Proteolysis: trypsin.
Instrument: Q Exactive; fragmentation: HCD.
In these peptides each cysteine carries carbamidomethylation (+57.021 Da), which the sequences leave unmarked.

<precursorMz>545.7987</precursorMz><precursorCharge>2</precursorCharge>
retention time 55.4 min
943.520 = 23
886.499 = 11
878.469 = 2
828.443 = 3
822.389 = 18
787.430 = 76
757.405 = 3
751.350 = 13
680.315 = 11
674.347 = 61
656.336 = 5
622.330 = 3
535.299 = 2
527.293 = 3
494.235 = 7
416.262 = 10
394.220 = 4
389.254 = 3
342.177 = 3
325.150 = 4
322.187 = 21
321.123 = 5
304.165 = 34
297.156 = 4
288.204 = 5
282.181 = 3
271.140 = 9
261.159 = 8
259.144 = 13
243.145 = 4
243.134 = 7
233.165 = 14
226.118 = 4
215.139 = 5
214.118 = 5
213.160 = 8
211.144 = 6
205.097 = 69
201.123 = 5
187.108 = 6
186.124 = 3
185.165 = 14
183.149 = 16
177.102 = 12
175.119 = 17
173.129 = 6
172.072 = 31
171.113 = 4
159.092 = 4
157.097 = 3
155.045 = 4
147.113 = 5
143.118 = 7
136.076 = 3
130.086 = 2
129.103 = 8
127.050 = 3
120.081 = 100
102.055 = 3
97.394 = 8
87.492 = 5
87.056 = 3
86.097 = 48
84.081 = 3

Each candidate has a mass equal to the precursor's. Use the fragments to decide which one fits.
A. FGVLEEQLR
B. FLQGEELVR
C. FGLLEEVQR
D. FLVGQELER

Candidate A, FGVLEEQLR. Matching b and y ions: 10 for A, 3 for B, 4 for C and 6 for D.

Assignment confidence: confident
Ion assignments:
- imm. L/I, 86.10
- imm. E, 102.06
- imm. F, 120.08
- int(GV-CO), 129.10
- int(GV), 157.10
- y1, 175.12
- a2, 177.10
- int(VL-CO), 185.17
- b2, 205.10
- int(VL), 213.16
- int(LE-CO), 215.14
- int(LE), 243.13
- y2, 288.20
- b3, 304.17
- y6++, 394.22
- y3, 416.26
- y4-H2O, 527.29
- y5-H2O, 656.34
- y5, 674.35
- y6, 787.43
- y7, 886.50
- y8, 943.52
Probable co-eluting peptide: GNVAAWGDFR, charge 2, m/z 546.77; its peaks: b2 172.07, b3 271.14, y2 322.19, b4 342.18, y4 494.24, y5 680.32, y6 751.35, y7 822.39